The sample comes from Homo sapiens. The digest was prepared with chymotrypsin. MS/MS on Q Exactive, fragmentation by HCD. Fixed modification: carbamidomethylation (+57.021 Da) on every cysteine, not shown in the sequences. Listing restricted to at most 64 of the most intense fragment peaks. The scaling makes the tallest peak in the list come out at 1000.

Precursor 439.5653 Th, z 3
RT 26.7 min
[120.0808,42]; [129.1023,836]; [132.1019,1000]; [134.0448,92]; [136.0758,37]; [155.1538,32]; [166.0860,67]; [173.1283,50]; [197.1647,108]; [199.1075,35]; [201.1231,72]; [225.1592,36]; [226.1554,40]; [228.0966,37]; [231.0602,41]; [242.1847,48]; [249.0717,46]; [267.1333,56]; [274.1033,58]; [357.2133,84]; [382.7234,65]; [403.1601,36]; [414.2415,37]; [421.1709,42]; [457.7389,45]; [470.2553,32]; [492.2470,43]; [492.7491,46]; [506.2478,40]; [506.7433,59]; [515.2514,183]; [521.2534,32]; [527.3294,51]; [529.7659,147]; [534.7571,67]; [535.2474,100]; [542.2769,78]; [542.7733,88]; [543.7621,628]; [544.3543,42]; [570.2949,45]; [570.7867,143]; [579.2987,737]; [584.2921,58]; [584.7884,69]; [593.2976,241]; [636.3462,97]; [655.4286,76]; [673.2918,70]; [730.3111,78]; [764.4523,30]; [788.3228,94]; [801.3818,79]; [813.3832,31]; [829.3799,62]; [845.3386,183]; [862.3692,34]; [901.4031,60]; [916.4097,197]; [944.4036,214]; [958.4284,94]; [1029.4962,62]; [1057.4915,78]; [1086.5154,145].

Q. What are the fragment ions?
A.
132.1019 y_1+
242.1847 b_2+
357.2133 b_3+
457.7389 b_8++
1029.4962 b_9+
515.2514 b_9++
1086.5154 b_10+
543.7621 b_10++
593.2976 b_11++
1057.4915 y_10-H2O+
225.1592 b_2-NH3+
199.1075 b_4-NH3++
506.2478 b_9-H2O++
506.7433 b_9-NH3++
534.7571 b_10-H2O++
535.2474 b_10-NH3++
584.2921 b_11-H2O++
584.7884 b_11-NH3++
274.1033 internal-GSE

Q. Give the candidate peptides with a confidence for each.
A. KIDGSEQRDGVL
Chance of being right: 98%

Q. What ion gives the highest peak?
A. The ion y_1+ accounts for m/z 132.1019: the last residue (L), charge 1+.

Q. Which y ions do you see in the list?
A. y1.